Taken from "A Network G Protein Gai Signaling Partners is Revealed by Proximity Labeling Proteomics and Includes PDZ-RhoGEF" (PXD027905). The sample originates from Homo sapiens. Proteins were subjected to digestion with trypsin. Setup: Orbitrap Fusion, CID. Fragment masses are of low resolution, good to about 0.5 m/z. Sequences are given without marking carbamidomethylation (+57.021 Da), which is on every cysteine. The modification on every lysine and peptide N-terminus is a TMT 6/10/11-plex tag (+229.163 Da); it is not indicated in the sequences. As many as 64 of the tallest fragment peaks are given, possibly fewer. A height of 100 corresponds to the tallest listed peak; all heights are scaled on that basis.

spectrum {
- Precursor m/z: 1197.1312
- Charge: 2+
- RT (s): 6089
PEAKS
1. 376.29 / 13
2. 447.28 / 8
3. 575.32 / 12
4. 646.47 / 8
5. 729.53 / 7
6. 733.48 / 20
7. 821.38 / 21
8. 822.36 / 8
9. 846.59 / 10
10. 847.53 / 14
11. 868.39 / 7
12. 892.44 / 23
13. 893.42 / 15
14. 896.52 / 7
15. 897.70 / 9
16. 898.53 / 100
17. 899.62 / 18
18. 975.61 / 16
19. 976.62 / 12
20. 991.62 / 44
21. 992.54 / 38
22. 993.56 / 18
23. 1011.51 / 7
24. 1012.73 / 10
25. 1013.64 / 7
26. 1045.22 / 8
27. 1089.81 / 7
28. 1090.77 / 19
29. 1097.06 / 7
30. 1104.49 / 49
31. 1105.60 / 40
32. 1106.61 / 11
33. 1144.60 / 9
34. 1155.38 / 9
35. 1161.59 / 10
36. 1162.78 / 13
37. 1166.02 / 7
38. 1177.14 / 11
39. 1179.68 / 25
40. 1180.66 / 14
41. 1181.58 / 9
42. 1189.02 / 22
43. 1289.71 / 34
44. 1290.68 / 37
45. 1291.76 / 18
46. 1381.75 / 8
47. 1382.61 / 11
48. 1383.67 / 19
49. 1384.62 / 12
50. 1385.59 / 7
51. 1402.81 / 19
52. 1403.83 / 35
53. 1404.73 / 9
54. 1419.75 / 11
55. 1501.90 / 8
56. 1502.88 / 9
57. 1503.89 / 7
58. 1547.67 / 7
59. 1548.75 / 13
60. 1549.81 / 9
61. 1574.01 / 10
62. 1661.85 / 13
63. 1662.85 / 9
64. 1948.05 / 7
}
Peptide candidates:
#1 SNSSSEAVLGQEELSAQAK, secure, 99%
Modifications: only the fixed ones | Error: -0.4 ppm | Cleavages seen: 12 of 18 | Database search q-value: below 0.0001 | Protein's organism: Homo sapiens
Assigned peaks: 376.29 y1 | 447.28 y2 | 575.32 y3 | 646.47 y4 | 733.48 y5 | 821.38 b6 | 822.36 b6 M+1 | 846.59 y6 | 892.44 b7 | 893.42 b7 M+1 | 975.61 y7 | 976.62 y7 M+1 | 991.62 b8 | 1104.49 y8 or b9 | 1144.60 b10-NH3 | 1161.59 b10 | 1289.71 y10 | 1402.81 y11 | 1501.90 y12 | 1547.67 b13